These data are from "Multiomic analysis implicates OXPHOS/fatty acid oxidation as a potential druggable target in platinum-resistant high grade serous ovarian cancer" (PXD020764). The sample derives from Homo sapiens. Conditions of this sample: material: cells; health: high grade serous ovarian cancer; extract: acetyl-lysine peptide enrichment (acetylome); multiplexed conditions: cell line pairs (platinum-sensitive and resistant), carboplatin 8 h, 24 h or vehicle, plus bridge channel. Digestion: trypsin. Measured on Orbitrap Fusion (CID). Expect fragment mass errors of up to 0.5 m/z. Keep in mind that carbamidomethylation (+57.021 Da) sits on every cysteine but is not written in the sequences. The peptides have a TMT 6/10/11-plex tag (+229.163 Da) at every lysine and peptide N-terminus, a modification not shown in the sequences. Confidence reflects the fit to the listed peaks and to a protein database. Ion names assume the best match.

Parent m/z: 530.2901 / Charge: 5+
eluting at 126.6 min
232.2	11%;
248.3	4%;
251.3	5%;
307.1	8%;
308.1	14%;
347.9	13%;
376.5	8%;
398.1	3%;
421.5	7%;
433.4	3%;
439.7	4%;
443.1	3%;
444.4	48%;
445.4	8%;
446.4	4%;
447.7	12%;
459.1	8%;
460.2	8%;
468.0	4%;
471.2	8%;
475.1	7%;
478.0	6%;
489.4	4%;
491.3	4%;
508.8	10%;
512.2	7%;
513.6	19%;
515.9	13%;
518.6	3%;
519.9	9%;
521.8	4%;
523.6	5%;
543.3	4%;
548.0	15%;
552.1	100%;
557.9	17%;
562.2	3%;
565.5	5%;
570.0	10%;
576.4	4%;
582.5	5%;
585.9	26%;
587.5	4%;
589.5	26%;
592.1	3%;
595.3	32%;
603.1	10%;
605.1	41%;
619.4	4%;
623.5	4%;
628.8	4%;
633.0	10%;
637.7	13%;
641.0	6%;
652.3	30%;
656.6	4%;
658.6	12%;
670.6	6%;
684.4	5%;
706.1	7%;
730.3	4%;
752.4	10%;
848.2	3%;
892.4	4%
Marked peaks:
y2: 232.2
b4 2+: 347.9
b2: 444.4
b2 isotope: 445.4
y4: 460.2
b7 2+: 513.6
b8 2+: 570.0
b14 3+: 595.3
y16 3+: 603.1
b15 3+: 633.0
y11 2+: 637.7
y17 3+: 652.3
y6: 752.4
Sequence: VDLHFIALVHVDGHLYELDGR
Confidence: 0.99
Formula: C119[13C]4H188N31[15N]O33 | Calculated mass: 2646.4121 Da | Intensity explained: 32% | Bond coverage: 10 of 20 | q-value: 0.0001 | Source protein: Ubiquitin carboxyl-terminal hydrolase isozyme L3 (UCHL3, P15374) | Organism: Homo sapiens | Precursor neutral mass: 2646.414 Da | Stretches of unproven order: V1-D2, L3-H4, I6-A7, V9-H10, V11-H14, Y16-E17, L18-D19, G20-R21